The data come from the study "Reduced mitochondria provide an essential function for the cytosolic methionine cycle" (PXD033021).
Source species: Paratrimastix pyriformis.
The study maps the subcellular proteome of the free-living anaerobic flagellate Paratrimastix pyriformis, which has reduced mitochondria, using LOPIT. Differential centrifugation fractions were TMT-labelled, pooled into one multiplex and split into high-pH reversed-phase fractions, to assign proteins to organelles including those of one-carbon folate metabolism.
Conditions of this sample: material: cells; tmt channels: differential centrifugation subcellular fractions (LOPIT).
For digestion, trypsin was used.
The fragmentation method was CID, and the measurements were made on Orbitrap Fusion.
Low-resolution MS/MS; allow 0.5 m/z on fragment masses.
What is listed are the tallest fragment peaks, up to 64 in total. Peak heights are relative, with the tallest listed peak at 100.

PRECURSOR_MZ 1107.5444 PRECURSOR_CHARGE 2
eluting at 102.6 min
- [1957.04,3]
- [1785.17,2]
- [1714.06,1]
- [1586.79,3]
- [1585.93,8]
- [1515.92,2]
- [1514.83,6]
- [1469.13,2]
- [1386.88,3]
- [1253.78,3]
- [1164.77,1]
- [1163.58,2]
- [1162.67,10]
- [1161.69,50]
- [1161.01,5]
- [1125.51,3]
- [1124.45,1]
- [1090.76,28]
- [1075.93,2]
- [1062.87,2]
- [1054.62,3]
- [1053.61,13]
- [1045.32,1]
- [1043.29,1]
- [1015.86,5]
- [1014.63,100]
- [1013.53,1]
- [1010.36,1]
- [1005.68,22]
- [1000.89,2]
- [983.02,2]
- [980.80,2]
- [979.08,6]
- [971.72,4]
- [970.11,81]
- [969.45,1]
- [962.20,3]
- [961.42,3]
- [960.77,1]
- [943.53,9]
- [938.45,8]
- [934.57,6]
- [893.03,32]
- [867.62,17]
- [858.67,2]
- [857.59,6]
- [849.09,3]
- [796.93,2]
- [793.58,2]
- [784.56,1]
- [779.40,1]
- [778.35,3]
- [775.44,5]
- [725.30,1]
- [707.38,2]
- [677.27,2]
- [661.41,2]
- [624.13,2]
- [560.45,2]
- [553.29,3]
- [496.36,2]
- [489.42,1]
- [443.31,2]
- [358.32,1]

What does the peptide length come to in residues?
19 residues.

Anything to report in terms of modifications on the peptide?
Affirmative: a TMT 6/10/11-plex tag on the N-terminus.

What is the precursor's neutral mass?
Subtract 1.00728 from the m/z and multiply the result by 2: 2213.074 Da.

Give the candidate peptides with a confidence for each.
1) [TMT6plex]-QMATNWEAPQQAQATAAPA: 99%

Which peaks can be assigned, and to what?
661.41  b4
775.44  b5
938.45  y10-H2O
943.53  b6-H2O
961.42  b6
1053.61  y11
1054.62  y11 isotope
1090.76  b7
1161.69  b8
1162.67  b8 isotope
1253.78  y13
1386.88  b10
1514.83  b11
1515.92  b11 isotope
1585.93  b12
1586.79  b12 isotope
1957.04  b16

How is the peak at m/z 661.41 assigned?
m/z 661.41 is assigned as b4, that is, the first 4 residues (QMAT), charge 1+.

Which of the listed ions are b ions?
b4, b5, b6, b7, b8, b10, b11, b12 and b16.